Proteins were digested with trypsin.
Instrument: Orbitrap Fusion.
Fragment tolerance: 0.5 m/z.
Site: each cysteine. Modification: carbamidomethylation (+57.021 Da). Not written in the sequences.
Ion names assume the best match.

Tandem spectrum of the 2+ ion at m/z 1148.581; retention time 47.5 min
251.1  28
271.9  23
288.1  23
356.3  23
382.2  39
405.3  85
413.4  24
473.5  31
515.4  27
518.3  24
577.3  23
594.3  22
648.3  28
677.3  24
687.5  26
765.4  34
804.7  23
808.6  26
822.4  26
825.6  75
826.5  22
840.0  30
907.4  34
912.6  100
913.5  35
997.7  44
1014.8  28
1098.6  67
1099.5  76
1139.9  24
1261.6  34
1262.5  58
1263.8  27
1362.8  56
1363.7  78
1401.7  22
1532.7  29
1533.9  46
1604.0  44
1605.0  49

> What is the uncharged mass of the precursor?
2295.147 Da, i.e. (m/z − 1.00728) × 2.

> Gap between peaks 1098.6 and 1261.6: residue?
gap=163.0; residue=tyrosine (Y); residue mass=163.1

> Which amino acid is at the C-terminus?
Arginine, written R.

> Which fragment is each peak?
288.1 y2
515.4 y4
825.6 y7
912.6 y8
1098.6 y9
1261.6 y10
1362.8 y11
1532.7 y13
1604.0 y14
594.3 b6
808.6 y7-NH3
577.3 b6-NH3
1139.9 precursor-H2O++
826.5 y7 iso1
913.5 y8 iso1
1605.0 y14 iso1

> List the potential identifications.
AMYNGGVAGLTYWSPNVNILR (99%)

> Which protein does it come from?
Beta-D-xylosidase 1 (BXL1, Q9FGY1), residues 148 to 168; it is shared, with other genes numbering 3.

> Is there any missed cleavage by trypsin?
Missed cleavages: none.